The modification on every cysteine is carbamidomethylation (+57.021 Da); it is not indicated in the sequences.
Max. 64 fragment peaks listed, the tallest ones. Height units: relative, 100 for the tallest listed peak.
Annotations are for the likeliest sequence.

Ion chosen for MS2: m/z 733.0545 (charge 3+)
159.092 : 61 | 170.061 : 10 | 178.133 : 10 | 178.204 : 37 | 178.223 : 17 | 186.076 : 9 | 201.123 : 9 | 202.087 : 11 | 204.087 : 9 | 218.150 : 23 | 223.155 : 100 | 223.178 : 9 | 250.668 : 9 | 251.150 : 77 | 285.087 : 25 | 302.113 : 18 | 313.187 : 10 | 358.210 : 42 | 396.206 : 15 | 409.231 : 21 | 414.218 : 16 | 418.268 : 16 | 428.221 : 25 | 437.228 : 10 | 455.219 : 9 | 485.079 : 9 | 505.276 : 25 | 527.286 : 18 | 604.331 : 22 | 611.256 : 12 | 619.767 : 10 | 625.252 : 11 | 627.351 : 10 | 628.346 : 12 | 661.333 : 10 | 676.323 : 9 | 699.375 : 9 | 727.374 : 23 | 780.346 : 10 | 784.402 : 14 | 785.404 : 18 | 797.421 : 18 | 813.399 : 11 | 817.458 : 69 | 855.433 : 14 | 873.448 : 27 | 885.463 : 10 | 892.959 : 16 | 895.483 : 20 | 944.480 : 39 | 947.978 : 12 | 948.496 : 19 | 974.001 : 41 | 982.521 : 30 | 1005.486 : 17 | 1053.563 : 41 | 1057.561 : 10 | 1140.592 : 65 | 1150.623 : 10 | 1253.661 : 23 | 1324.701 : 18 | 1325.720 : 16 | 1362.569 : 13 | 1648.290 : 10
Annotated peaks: 218.150 y2 +AK, 418.268 y4 +TV, 604.331 y6 +AD, 895.483 y8 +YK, 982.521 y9 +S, 1053.563 y10 +A, 527.286 y10++, 1140.592 y11 +S, 1253.661 y12 +L, 627.351 y12++, 1324.701 y13 +A, 785.404 y16++ +SSA, 974.001 y19++ +YTI, 251.150 b2 +HI, 414.218 b3 +Y, 628.346 b5 +TI, 873.448 b8 +SSA, 437.228 b8++, 944.480 b9 +A, 1057.561 b10 +L, 797.421 b15++, 201.123 y2-NH3, 358.210 y7-NH3++, 396.206 b3-H2O, 784.402 b7-H2O, 855.433 b8-H2O, 428.221 b8-H2O++, 223.155 a2, 727.374 precursor-NH3+++
Likeliest peptide: HIYTISSAALSASYKADTVAK, almost certain, 99%
Modifications: none
Molecular formula: C98H157N25O32
Calculated mass: 2196.1426 Da
Bond coverage: 12 of 20
Residues whose order the peaks leave open: H1-I2, T4-I5, S6-A8, Y14-K15, A16-D17, T18-V19, A20-K21

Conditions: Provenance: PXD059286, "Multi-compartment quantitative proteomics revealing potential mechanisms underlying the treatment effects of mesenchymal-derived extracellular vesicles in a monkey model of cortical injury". Sampled organism(s): Macaca mulatta. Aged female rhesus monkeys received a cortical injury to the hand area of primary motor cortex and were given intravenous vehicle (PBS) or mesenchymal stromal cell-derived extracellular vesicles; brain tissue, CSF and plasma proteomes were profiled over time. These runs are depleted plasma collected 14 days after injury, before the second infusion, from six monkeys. The sample: material: depleted plasma; health: cortical injury of primary motor cortex; time: 14 days after injury (before second infusion). Digestion was done with trypsin. Acquisition details: instrument Orbitrap Fusion Lumos, fragmentation HCD.